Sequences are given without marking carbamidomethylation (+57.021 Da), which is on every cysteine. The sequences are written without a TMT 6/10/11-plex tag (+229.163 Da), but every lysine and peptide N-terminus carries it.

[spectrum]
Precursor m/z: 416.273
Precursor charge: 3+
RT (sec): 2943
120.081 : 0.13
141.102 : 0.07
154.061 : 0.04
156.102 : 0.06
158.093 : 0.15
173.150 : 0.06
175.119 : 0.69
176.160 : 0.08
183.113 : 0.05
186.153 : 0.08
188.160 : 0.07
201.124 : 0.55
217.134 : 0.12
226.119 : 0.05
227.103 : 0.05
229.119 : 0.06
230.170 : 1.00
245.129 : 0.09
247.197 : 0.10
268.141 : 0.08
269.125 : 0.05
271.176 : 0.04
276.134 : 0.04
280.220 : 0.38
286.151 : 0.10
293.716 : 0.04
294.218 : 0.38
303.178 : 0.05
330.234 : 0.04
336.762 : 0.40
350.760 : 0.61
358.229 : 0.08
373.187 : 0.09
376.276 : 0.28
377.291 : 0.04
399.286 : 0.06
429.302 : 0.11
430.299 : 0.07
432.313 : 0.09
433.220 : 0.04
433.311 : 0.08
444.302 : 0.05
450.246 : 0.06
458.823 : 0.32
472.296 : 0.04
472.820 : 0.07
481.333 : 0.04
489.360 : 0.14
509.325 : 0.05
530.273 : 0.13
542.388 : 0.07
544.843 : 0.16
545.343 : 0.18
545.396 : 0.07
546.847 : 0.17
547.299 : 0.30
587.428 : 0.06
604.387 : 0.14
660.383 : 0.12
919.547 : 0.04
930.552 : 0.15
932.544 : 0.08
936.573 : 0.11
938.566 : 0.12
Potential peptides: {"KIAAMVR": "favoured"}
Neutral mass: 1245.797 Da
Explained peaks:
230.170  cleaved tag
175.119  y1
350.760  b2(2+)
294.218  b1(2+)
547.299  y5
158.093  y1-NH3
530.273  y5-NH3
660.383  y6
587.428  b1

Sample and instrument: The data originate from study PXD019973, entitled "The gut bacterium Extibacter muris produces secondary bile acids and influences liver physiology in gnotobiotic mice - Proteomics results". Material from Mus musculus was analysed. Sample conditions: material: liver. Proteins were cut into peptides with trypsin. Data were collected on Q Exactive HF.